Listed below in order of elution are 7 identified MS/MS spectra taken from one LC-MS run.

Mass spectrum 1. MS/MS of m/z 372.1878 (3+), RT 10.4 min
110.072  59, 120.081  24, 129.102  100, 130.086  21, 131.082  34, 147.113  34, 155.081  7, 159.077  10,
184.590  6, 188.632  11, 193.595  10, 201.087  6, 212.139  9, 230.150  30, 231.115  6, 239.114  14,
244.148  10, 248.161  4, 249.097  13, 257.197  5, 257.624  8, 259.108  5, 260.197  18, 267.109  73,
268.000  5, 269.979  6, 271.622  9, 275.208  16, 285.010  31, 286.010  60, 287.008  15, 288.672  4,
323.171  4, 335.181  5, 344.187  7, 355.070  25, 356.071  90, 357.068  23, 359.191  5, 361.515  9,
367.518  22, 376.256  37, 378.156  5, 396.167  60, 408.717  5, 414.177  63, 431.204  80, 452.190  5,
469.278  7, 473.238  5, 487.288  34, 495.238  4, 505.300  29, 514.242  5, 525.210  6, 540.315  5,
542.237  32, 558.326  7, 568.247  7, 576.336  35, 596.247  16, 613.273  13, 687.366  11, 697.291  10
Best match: SASASHQADIK (prob. 0.90)
Elemental formula: C45H75N15O18; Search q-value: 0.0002
Annotation: y1-H2O = 129.102; H immonium = 110.072; y1 = 147.113; a2 = 131.082; y1-NH3 = 130.086; y2 = 260.197; b2 = 159.077

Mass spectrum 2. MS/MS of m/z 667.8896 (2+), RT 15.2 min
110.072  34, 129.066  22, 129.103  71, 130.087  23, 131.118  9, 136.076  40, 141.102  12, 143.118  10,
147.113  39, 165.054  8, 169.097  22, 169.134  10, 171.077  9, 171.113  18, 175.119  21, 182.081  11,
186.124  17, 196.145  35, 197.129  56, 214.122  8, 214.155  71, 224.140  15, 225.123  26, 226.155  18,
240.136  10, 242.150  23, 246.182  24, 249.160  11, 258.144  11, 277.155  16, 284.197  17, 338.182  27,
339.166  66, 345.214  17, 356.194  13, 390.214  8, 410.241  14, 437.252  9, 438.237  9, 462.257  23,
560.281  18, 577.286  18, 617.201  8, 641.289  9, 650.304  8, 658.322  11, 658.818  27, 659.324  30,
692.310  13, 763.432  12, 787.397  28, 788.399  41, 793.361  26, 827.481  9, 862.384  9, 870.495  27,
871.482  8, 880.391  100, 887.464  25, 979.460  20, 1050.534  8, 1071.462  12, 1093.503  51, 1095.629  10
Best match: APAPKPELIAAEK (prob. 0.90)
Elemental formula: C61H103N15O18; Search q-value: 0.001
Annotation: y1-H2O = 129.103; y1 = 147.113; y8 = 870.495; y1-NH3 = 130.087; b2 = 169.097; a2 = 141.102; y2-H2O = 258.144; b3 = 240.136
Probable co-eluting peptide: QINVSTDDSEVK (2+), giving b2 = 242.150; y2 = 246.182; b3 = 356.194; y4 = 462.257; y5 = 577.286; y6 = 692.310; y7 = 793.361; y8 = 880.391; y9 = 979.460; y10 = 1093.503

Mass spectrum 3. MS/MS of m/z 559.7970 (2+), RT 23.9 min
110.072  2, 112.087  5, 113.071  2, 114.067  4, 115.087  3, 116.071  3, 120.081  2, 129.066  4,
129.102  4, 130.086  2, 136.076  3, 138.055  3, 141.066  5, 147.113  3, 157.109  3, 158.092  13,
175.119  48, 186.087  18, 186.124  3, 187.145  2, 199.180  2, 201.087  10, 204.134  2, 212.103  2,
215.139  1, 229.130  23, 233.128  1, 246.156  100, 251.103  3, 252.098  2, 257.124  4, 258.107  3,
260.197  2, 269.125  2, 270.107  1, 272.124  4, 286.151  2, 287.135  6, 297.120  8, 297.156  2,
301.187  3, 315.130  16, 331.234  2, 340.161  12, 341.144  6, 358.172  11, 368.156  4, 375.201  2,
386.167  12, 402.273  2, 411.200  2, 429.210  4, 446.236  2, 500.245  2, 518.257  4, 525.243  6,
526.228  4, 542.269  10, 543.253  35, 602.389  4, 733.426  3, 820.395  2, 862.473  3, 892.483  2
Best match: AGQEMSLAALK (prob. 0.90)
Elemental formula: C47H83N13O16S; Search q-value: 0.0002
Annotation: a3 = 229.130; b4 = 386.167; a4 = 358.172; b3 = 257.124; b2 = 129.066; b4-H2O = 368.156; y1-H2O = 129.102; y6 = 602.389; y1 = 147.113; y7 = 733.426; y8 = 862.473; y4 = 402.273; y2 = 260.197; y1-NH3 = 130.086; y3 = 331.234

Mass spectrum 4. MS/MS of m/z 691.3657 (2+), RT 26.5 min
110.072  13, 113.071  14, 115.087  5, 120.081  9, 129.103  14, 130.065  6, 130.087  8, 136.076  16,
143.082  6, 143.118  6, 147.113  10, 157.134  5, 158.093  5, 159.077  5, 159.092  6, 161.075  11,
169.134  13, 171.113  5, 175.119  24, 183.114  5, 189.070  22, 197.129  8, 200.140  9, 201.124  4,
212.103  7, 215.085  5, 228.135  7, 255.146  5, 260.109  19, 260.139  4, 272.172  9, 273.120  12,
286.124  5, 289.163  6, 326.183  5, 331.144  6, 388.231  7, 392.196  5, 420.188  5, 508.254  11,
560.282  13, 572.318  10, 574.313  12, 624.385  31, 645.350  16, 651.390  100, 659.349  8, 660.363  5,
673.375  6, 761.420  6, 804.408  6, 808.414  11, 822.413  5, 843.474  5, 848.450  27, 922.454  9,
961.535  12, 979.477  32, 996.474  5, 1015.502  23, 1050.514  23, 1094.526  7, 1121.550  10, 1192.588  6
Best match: AVPVPNMTPSGVGR (prob. 0.90); else TGNFISTSTSLPR via the M+1 peak (prob. 0.05)
Elemental formula: C59H100N18O18S; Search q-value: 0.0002
Annotation, taking the likeliest candidate: y1 = 175.119; y10 = 1015.502; y10 2+ = 508.254; y6 = 572.318; y4 = 388.231; y8 = 804.408; a2 = 143.118; y1-NH3 = 158.093; b2 = 171.113
Probable co-eluting peptide: GMAAAGNYAWVNR (2+), giving b2 = 189.070; b3 = 260.109; y2 = 289.163; b4 = 331.144; y4 = 574.313; y5 = 645.350; y6 = 808.414; y7 = 922.454; y8 = 979.477; y9 = 1050.514; y10 = 1121.550; y11 = 1192.588

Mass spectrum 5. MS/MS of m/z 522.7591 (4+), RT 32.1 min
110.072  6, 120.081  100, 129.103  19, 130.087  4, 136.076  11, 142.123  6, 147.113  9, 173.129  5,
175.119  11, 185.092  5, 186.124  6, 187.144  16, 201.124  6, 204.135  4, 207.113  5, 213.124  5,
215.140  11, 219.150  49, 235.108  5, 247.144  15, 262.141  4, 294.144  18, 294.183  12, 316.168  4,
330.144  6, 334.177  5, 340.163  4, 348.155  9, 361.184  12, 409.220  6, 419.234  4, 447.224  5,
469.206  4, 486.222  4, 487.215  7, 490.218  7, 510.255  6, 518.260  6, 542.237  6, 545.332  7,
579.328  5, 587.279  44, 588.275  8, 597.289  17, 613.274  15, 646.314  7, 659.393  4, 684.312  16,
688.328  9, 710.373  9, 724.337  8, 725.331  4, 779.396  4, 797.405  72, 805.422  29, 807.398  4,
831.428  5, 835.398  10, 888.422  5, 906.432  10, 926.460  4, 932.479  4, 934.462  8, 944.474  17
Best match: HEGFAAALGDGKEPEGIFSR (prob. 0.90)
Elemental formula: C92H138N26O30; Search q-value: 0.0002
Annotation: F immonium = 120.081; y7 = 805.422; b7 = 684.312; b6 = 613.274; y1 = 175.119; y8 = 934.462; y12 2+ = 646.314; b5 = 542.237; H immonium = 110.072; y3 = 409.220; p-H2O 4+ = 518.260; y5 = 579.328; internal EGIF = 447.224
Probable co-eluting peptide: VFSLSSEFK (2+), giving y1 = 147.113; b2 = 247.144; y2 = 294.183; b3 = 334.177; y4 = 510.255; y5 = 597.289; y6 = 710.373; y7 = 797.405; y8 = 944.474

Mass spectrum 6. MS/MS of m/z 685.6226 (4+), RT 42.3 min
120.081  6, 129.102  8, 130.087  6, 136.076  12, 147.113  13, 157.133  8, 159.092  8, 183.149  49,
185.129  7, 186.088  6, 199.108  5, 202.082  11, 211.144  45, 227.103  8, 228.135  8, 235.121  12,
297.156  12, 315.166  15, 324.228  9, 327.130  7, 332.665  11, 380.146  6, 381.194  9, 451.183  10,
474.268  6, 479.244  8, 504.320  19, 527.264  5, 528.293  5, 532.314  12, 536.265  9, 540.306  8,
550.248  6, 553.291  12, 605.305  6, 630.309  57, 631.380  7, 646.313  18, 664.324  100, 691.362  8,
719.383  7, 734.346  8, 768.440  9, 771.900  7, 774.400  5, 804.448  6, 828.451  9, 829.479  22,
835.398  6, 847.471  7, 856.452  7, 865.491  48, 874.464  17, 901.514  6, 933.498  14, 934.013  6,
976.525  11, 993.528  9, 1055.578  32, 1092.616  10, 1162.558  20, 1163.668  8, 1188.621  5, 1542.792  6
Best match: HPLMGQPLPLITDYAVQPHVGTGAVK (prob. 0.99)
Elemental formula: C125H199N33O34S; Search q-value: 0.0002
Annotation: b6 = 664.324; internal PL-CO = 183.149; y9 = 865.491; internal PL = 211.144; b6-H2O = 646.313; b8 = 874.464; internal VGTG = 315.166; y18 2+ = 933.498; y1 = 147.113; y6 = 532.314; Y immonium = 136.076; b2 = 235.121; y10-NH3 = 976.525; b6 2+ = 332.665; y11 = 1092.616; internal TDYA = 451.183; b7 2+ = 381.194; y10 = 993.528; y8 = 768.440; internal LPL = 324.228; y16 2+ = 828.451; b5 = 536.265; y12 = 1163.668; internal PLITD = 540.306; internal VQ = 228.135; b4 = 479.244; y1-H2O = 129.102; y7 = 631.380; b8-H2O = 856.452; y9-H2O = 847.471; y15 2+ = 771.900; y1-NH3 = 130.087; internal TDY = 380.146; y15 = 1542.792; internal GQ = 186.088; internal PLMGQ = 527.264

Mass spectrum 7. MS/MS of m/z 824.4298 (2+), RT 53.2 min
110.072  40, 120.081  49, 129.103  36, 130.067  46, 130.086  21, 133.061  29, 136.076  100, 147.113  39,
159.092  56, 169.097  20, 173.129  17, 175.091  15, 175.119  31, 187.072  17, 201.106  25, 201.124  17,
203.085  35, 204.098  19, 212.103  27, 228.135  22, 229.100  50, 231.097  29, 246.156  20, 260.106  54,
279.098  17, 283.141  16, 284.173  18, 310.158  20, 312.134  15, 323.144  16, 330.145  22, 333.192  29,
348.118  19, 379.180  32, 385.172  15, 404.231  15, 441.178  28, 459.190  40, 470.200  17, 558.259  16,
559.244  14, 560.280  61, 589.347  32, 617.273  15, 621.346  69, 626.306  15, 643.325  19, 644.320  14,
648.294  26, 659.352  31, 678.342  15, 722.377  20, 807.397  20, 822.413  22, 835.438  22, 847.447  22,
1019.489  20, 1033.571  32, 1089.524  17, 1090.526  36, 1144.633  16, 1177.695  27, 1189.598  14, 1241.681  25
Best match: MAGFPPLVAEDIM(ox)LK (prob. 0.90)
Elemental formula: C75H122N16O21S2; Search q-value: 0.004
Annotation: y11 2+ = 621.346; b3 = 260.106; F immonium = 120.081; y1 = 147.113; y1-H2O = 129.103; b2 = 203.085; y11-CH4SO 2+ = 589.347; y11 = 1241.681; y1-NH3 = 130.086; y10 = 1144.633; a2 = 175.091

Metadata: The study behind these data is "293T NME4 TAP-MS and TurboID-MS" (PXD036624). The sample under study is from Homo sapiens. Recorded for this sample: strain: HEK293T; material: cells; treatment: bait: NME4. Proteolysis was carried out with trypsin. Acquisition details: instrument Q Exactive HF, fragmentation HCD.